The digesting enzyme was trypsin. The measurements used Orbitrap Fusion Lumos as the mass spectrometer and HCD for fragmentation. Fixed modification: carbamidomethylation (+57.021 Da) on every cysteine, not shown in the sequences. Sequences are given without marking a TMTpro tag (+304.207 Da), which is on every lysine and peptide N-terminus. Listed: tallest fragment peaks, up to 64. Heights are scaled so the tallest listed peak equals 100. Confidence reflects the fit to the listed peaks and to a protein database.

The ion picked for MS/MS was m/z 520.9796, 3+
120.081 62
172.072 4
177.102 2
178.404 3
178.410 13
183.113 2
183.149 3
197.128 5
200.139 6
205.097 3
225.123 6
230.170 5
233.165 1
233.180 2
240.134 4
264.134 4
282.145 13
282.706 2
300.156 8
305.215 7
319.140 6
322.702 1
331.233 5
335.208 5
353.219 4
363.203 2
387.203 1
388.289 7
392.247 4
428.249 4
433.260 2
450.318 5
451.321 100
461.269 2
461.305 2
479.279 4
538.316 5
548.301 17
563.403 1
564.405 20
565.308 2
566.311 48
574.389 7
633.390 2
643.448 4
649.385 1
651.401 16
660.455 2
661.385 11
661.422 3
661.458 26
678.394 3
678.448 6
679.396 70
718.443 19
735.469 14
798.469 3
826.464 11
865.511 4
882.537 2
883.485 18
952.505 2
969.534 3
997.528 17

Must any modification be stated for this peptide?
No, none to report.

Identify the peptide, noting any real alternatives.
SSSLFGNIK (prob. 0.99)

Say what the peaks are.
451.32 y1, 679.40 b4, 120.08 imm F, 566.31 b3, 564.41 y2, 718.44 y4-17, 883.49 b6, 997.53 b7, 548.30 b3-18, 651.40 a4, 735.47 y4, 826.46 b5, 661.39 b4-18, 305.22 whole tag, 678.45 y3, 319.14 int FGN, 538.32 a3, 172.07 int GN, 479.28 b2, 865.51 y5-17, 392.25 b1, 205.10 int FG, 798.47 a5, 969.53 a7, 661.42 y3-17, 461.27 b2-18, 882.54 y5, 433.26 y5-17^2, 177.10 int FG-28, 282.71 y2^2

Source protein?
Mannosyl-oligosaccharide 1,2-alpha-mannosidase IA (MAN1A1, P33908), residues 229 to 237.

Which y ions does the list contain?
y1, y2, y3, y4 and y5.